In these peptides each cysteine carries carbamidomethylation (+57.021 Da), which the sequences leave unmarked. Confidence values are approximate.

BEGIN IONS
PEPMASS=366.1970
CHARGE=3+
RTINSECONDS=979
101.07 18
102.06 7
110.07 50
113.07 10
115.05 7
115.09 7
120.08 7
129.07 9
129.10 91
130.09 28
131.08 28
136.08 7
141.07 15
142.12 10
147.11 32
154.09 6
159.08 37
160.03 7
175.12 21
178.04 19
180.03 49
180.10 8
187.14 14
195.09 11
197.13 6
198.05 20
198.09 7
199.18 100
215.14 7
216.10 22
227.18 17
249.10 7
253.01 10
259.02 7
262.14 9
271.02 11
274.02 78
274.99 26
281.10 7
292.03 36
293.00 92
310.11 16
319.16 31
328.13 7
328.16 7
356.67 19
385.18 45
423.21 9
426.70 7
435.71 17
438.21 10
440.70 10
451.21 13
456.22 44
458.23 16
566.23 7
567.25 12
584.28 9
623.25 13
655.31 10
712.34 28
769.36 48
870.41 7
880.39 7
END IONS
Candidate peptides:
* LLTGGAQHGDK, probability 0.99
PTMs: none | Chemical formula: C46H77N15O16 | Calculated mass: 1095.5673 Da | Matched intensity: 51% | Bond coverage: 9 of 10 | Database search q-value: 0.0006 | Neutral mass: 1095.569 Da
Peak labels: 147.11 is y1, 262.14 is y2, 319.16 is y3, 456.22 is y4, 584.28 is y5, 655.31 is y6, 328.16 is y6^2+, 712.34 is y7, 356.67 is y7^2+, 769.36 is y8, 385.18 is y8^2+, 870.41 is y9, 435.71 is y9^2+, 227.18 is b2, 129.10 is y1-H2O, 130.09 is y1-NH3, 438.21 is y4-H2O, 567.25 is y5-NH3, 426.70 is y9-H2O^2+, 199.18 is a2, 198.09 is int(TGG-H2O), 216.10 is int(TGG), 310.11 is int(HGD), 101.07 is immonium Q, 110.07 is immonium H

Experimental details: The sample is from Macrostomum lignano. Experimental condition: strain: DV1. Protease used: trypsin. Spectra from Q Exactive, fragmentation method HCD.